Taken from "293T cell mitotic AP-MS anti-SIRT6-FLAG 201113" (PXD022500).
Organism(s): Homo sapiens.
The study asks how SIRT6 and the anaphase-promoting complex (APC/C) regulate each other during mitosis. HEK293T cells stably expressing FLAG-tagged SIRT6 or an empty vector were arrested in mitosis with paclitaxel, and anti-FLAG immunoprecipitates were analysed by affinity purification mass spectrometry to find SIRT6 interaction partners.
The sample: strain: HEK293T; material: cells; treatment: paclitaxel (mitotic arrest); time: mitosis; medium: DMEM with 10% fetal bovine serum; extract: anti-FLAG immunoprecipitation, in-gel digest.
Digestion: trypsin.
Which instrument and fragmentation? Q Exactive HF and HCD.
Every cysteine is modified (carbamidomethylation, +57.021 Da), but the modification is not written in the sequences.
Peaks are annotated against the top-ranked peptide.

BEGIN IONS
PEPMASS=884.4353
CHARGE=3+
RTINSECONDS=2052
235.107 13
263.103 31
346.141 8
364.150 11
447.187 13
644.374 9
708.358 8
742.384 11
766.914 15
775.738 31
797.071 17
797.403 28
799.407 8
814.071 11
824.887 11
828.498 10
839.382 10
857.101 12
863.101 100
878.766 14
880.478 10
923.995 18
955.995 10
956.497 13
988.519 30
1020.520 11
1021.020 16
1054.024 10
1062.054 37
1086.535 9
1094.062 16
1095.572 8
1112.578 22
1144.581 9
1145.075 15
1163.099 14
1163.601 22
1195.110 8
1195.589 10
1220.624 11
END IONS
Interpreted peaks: no ion series assigned
Assignment: no confident match